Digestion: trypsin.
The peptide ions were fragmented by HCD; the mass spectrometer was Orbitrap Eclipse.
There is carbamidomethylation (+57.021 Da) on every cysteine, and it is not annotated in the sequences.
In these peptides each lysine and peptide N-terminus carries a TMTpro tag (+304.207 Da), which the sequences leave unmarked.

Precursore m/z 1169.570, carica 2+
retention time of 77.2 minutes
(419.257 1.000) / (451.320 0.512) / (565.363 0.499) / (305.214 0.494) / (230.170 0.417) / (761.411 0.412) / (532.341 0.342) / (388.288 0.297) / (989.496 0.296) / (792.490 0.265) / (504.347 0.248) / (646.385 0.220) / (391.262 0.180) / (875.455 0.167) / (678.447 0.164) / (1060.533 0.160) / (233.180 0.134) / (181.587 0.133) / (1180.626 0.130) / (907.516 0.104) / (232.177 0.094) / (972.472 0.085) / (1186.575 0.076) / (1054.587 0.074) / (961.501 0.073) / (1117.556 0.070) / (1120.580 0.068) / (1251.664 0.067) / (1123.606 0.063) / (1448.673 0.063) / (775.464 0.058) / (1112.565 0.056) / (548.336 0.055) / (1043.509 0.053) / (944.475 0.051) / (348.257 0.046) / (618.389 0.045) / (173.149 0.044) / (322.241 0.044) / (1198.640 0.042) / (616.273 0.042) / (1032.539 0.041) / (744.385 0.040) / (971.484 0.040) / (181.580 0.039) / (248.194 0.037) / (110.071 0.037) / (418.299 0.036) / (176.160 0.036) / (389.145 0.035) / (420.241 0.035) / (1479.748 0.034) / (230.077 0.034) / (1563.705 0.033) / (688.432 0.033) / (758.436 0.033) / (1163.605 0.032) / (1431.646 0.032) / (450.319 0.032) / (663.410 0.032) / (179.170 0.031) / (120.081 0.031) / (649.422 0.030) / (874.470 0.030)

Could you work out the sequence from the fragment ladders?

The precursor sits at m/z 1169.570 with charge 2+, so the neutral mass is 2337.125 Da.

y series | from C-terminus | start H2O + H+ (19.018):
y1 451.320: +432.302 = K(+304.21)
y2 565.363: +114.043 = N
y3 678.447: +113.084 = L/I
y4 792.490: +114.043 = N
y5 907.516: +115.026 = D
y6 1054.587: +147.071 = F
From the final y ion to the whole peptide (MH+): 1283.55 = unidentified residues

b series, N-terminal residue first, counted from a proton (1.007):
b1 419.257: +418.250 = N with the terminal +304.21
b2 532.341: +113.084 = L/I
b3 646.385: +114.044 = N
b4 761.411: +115.026 = D
b5 875.455: +114.044 = N
b6 989.496: +114.041 = N
b7 1060.533: +71.037 = A
b8 1117.556: +57.023 = G

Given the precursor mass, the b ion at 1117.556 and the y ion at 1054.587 break bonds that are 167.00 apart: S(+79.97)

The matched peptide reads NINDNNAGS[Phospho]FDNLNK and has a calculated mass of 2337.125 Da. Telling L from I takes more than these masses.

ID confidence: firm
Peak annotations: 120.081 = imm F | 230.077 = int ND | 305.214 = cleaved tag | 391.262 = a1+ | 419.257 = b1+ | 451.320 = y1+ | 504.347 = a2+ | 532.341 = b2+ | 548.336 = y2-NH3+ | 565.363 = y2+ | 618.389 = a3+ | 646.385 = b3+ | 678.447 = y3+ | 744.385 = b4-NH3+ | 761.411 = b4+ | 775.464 = y4-NH3+ | 792.490 = y4+ | 875.455 = b5+ | 907.516 = y5+ | 961.501 = a6+ | 971.484 = b6-H2O+ | 972.472 = b6-NH3+ | 989.496 = b6+ | 1032.539 = a7+ | 1043.509 = b7-NH3+ | 1054.587 = y6+ | 1060.533 = b7+ | 1117.556 = b8+ | 1120.580 = prec-H3PO4++ | 1123.606 = y7-H3PO4+ | 1180.626 = y8-H3PO4+ | 1186.575 = b9-H3PO4+ | 1251.664 = y9-H3PO4+ | 1448.673 = b11-H3PO4+ | 1479.748 = y11-H3PO4+